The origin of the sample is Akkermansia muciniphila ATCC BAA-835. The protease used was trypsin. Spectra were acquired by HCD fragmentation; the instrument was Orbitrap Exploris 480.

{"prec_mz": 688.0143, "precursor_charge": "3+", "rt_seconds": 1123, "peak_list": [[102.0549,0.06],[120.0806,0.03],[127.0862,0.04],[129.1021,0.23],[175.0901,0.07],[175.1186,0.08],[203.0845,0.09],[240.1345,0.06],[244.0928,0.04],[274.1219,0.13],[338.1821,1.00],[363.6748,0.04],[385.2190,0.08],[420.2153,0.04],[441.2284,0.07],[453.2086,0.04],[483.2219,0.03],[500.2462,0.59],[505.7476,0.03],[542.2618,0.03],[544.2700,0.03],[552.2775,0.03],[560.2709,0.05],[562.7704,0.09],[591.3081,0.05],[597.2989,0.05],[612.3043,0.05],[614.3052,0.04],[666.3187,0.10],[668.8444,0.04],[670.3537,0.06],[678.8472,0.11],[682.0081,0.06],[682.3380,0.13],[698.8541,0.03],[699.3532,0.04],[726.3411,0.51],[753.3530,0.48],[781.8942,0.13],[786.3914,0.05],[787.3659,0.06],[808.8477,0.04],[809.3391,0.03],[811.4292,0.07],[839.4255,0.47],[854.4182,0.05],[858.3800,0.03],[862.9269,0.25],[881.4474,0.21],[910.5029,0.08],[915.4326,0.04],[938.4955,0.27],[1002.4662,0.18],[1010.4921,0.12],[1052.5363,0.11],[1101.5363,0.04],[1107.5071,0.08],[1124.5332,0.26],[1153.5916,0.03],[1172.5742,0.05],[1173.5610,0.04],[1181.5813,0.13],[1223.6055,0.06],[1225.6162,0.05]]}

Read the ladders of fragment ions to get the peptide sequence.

From precursor m/z 688.0143 and charge 3+, the neutral mass comes to 2061.021 Da.

The y ladder begins at 19.018 (water plus a proton) and is read from the C-terminus:
y1 175.1186: +156.1008 = R
y2 338.1821: +163.0635 = Y
y3 453.2086: +115.0265 = D
y4 552.2775: +99.0689 = V
y5 666.3187: +114.0412 = N
y6 753.3530: +87.0343 = S
y7 881.4474: +128.0944 = K
y8 1010.4921: +129.0447 = E
y9 1124.5332: +114.0411 = N
y10 1223.6055: +99.0723 = V
End of the y ladder to MH+: 838.42 = an open gap

Starting from a proton (1.007), the b series reads from the N-terminus:
b? 385.2190: +384.2117 = an open gap
b? 500.2462: +115.0272 = D
b? 597.2989: +97.0527 = P
b? 726.3411: +129.0422 = E
b? 839.4255: +113.0844 = L/I
b? 938.4955: +99.0700 = V
b? 1052.5363: +114.0408 = N
b? 1181.5813: +129.0450 = E

What the steps support is [384.2117]DPELVNEKSNVDYR; they leave the rest open. L stands for leucine or isoleucine, which have the same mass.

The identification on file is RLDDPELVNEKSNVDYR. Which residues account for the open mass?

384.2117 Da is RLD, whose residues add up to 384.212.
Total: 2061.013 Da calculated, 2061.021 Da from the precursor.

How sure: 0.99
Annotation: y1 (175.1186); y2 (338.1821); y3 (453.2086); y4 (552.2775); y5 (666.3187); y6 (753.3530); y7 (881.4474); y7++ (441.2284); y8 (1010.4921); y8++ (505.7476); y9 (1124.5332); y9++ (562.7704); y10 (1223.6055); y10++ (612.3043); y11++ (668.8444); y13++ (781.8942); b3 (385.2190); b4 (500.2462); b5 (597.2989); b6 (726.3411); b6++ (363.6748); b7 (839.4255); b7++ (420.2153); b8 (938.4955); b9 (1052.5363); b10 (1181.5813); b12++ (698.8541); b15++ (862.9269); y9-NH3 (1107.5071); b2-NH3++ (127.0862); b4-NH3 (483.2219); b15-NH3++ (854.4182); a7 (811.4292); a8 (910.5029); a10 (1153.5916); p-H2O+++ (682.0081); p-NH3+++ (682.3380); internal NE (244.0928); Imm-E (102.0549); b12++ isotope (699.3532)
Further peaks fit a co-eluting peptide: AMAVSETAWGSHK, 2+, precursor 687.83. Ions: b2 (203.0845); b3 (274.1219); y5 (614.3052); y7 (786.3914); y8 (915.4326); y9 (1002.4662); y10 (1101.5363); y11 (1172.5742)